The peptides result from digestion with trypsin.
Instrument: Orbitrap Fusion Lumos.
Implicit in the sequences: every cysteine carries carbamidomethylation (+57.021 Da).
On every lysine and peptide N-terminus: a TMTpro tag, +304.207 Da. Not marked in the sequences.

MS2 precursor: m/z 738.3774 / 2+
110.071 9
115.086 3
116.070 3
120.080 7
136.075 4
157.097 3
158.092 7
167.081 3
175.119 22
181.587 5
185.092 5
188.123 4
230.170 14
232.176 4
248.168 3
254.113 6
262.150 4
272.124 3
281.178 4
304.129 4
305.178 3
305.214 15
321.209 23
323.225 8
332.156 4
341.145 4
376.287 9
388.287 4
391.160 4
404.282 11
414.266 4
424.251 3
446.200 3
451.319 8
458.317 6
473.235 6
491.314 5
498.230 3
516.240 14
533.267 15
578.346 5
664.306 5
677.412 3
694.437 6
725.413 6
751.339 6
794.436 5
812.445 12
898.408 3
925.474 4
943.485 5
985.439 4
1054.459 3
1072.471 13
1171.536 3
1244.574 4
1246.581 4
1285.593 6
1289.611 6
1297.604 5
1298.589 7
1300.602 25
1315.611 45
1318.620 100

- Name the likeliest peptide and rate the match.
  - VSSFSMPSSSR | high

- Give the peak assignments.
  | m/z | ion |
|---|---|
| 120.080 | immonium F |
| 158.092 | y1-NH3 |
| 175.119 | y1 |
| 254.113 | int(PSS-H2O) |
| 262.150 | y2 |
| 272.124 | int(PSS) |
| 305.214 | intact tag |
| 332.156 | y3-NH3 |
| 376.287 | a1 |
| 404.282 | b1 |
| 491.314 | b2 |
| 516.240 | y5-NH3 |
| 533.267 | y5 |
| 578.346 | b3 |
| 664.306 | y6 |
| 725.413 | b4 |
| 751.339 | y7 |
| 794.436 | b5-H2O |
| 812.445 | b5 |
| 898.408 | y8 |
| 925.474 | b6-H2O |
| 943.485 | b6 |
| 985.439 | y9 |
| 1054.459 | y10-H2O |
| 1072.471 | y10 |

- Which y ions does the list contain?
  y1, y2, y5, y6, y7, y8, y9 and y10.

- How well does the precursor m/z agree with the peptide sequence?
  -0.6 ppm, based on a calculated m/z of 738.3778.

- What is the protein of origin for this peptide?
  Inositol 1,4,5-trisphosphate-gated calcium channel ITPR3 (Itpr3, P70227), residues 1830 to 1840.